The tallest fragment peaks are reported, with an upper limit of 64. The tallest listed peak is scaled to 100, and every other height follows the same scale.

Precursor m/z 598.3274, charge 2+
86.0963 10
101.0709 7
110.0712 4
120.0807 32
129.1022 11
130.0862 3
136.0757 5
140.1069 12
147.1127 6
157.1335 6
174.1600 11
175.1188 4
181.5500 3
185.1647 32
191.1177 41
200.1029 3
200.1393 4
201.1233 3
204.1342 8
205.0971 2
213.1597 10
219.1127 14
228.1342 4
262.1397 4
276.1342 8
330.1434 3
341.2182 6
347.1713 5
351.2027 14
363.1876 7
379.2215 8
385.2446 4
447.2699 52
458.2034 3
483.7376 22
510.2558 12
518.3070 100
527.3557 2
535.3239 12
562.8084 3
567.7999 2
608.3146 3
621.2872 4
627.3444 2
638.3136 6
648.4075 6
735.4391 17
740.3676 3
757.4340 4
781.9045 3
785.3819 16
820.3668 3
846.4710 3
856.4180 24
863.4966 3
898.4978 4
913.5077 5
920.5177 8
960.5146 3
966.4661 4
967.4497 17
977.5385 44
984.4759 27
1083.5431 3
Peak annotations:
147.1127,y(1) +K
204.1342,y(2) +G
351.2027,y(3) +F
535.3239,y(4) +K(prop)
648.4075,y(5) +L
735.4391,y(6) +S
863.4966,y(7) +Q
920.5177,y(8) +G
977.5385,y(9) +G
562.8084,y(10)++ +F
219.1127,b(2) +AF
276.1342,b(3) +G
129.1022,y(1)-H2O
130.0862,y(1)-NH3
846.4710,y(7)-NH3
960.5146,y(9)-NH3
191.1177,a(2)
201.1233,int(SL)
205.0971,int(FG)
330.1434,int(GGQS)
385.2446,int(SLK(prop))
86.0963,imm. L/I
101.0709,imm. Q
120.0807,imm. F
Possible identities:
* AFGGQSLK(prop)FGK, probability 0.90
Share of listed intensity explained: 37% | Bond coverage: 10 of 10 | Protein: Succinate dehydrogenase [ubiquinone] flavoprotein subunit, mitochondrial (SDHA, P31040) | Protein positions: 172-182 | Residues whose order the peaks leave open: none

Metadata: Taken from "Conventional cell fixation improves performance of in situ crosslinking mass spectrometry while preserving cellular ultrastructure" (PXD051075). Species listed for the study: Escherichia coli and Homo sapiens. Sample details: strain: A549; material: cells; treatment: 4% formaldehyde fixation; dose: 1 mM labeling reagent; time: 30 min labeling; medium: Ham's F-12K with 10% FBS. Proteins were cut into peptides with trypsin. Tandem mass spectra were obtained on Orbitrap Eclipse by means of HCD fragmentation.